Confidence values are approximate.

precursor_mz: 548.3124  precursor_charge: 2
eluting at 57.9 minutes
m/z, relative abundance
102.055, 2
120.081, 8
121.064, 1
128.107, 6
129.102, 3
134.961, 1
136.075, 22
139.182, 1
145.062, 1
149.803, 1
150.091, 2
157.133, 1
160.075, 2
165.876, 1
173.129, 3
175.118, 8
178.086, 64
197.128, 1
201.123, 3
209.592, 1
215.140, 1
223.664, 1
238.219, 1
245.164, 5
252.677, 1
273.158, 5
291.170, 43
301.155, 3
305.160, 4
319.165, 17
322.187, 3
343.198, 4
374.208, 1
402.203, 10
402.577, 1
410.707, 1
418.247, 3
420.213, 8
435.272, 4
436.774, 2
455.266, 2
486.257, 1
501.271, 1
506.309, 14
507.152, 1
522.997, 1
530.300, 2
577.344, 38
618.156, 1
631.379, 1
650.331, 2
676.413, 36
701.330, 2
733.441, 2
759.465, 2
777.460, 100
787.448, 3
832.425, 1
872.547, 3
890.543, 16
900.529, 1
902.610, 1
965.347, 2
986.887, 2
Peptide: [Acetyl]-YLTVAAIFR - 99%
Modified residues: acetylation on the N-terminus
Chemical formula: C53H82N12O13
Error: -2.0 ppm
Backbone bonds with an ion: 8 of 8
Peak annotations: 120.081 imm(F), 136.075 imm(Y), 173.129 int(TV-28), 175.118 y1, 178.086 a1, 197.128 int(LT-18), 201.123 int(TV), 215.140 int(LT), 291.170 a2, 301.155 b2-18, 305.160 y2-17, 319.165 b2, 322.187 y2, 343.198 int(TVAA), 402.203 b3-18, 418.247 y3-17, 420.213 b3, 435.272 y3, 436.774 y8-18(2+), 501.271 b4-18, 506.309 y4, 577.344 y5, 676.413 y6, 777.460 y7, 890.543 y8

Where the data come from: This sample is of Homo sapiens origin. Protein cleavage by trypsin. The method of fragmentation was HCD.